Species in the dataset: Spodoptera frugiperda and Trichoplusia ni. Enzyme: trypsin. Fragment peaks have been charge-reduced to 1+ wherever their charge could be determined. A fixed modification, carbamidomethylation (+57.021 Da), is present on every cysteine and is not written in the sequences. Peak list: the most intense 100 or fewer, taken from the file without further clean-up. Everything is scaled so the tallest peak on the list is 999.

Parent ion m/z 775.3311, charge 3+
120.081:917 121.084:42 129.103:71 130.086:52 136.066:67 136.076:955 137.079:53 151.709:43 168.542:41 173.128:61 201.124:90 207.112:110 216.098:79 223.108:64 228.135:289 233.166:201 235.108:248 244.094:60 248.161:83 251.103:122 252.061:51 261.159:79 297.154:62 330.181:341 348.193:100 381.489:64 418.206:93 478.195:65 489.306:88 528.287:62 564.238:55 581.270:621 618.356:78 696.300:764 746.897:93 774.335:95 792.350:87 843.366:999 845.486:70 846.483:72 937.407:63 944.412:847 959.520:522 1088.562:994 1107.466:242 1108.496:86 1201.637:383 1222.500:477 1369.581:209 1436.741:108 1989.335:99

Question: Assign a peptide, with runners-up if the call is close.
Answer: VQSFDQSYFDYTFDYNRE
Confidence in the match: 0.99

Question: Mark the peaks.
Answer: 418.206 is y3; 581.270 is y4; 696.300 is y5; 843.366 is y6; 944.412 is y7; 1107.466 is y8; 1222.500 is y9; 1369.581 is y10; 228.135 is b2; 792.350 is b7; 564.238 is y4-NH3; 297.154 is b3-H2O; 937.407 is b8-H2O; 207.112 is int. SF-CO; 216.098 is int. QS; 223.108 is int. SY-CO; 235.108 is int. SF; 244.094 is int. DQ; 251.103 is int. SY; 478.195 is int. QSFD; 120.081 is imm. F; 136.076 is imm. Y; 121.084 is imm. F 13C; 137.079 is imm. Y 13C

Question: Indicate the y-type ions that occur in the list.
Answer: y3, y4, y5, y6, y7, y8, y9 and y10.